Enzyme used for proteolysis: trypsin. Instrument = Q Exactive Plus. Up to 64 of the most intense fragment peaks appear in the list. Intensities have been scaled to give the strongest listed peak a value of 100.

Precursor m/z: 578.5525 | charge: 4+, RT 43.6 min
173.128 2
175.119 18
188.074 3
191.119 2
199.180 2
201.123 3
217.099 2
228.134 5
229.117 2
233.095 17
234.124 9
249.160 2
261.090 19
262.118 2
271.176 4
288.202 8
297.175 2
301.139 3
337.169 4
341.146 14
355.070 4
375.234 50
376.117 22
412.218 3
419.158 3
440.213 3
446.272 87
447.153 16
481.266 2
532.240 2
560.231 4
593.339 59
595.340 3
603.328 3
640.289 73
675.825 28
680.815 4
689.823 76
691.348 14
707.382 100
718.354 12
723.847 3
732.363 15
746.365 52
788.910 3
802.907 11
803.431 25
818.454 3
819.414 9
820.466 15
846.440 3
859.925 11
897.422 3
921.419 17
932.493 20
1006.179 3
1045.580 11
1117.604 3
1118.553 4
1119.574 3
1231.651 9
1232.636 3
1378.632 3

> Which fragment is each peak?
y1 +R: 175.119
y2 +L: 288.202
y3 +S: 375.234
y4 +A: 446.272
y5 +F: 593.339
y5²⁺: 297.175
y6 +N: 707.382
y7 +I: 820.466
b2 +ME: 261.090
b3 +D: 376.117
b4 +A: 447.153
b5 +I: 560.231
b12²⁺: 640.289
b13 +V: 1378.632
b13²⁺: 689.823
b14²⁺ +L: 746.365
b15²⁺ +I: 802.907
b16²⁺ +N: 859.925
y2-NH3: 271.176
b8-H2O: 921.419
b13-H2O²⁺: 680.815
a2: 233.095
a4: 419.158
a5: 532.240
internal SL-CO: 173.128
internal SL: 201.123
internal IN: 228.134
internal NF-CO: 234.124
internal NF: 262.118
internal PGAD: 341.146
internal PGADV: 440.213

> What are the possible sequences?
MEDAINKHPGADVLINFASLR [99%]

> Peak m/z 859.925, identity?
m/z 859.925 corresponds to b16²⁺, i.e. the first 16 residues (MEDAINKHPGADVLIN), charge 2+.

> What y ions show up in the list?
y1, y2, y3, y4, y5, y6 and y7.

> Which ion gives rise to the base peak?
The ion at m/z 707.382 is y6, corresponding to the last 6 residues (NFASLR), charge 1+.

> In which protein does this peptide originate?
ATP-citrate synthase (NEZAVI_LOCUS9410, A0A9P0HD35), residues 539 to 559.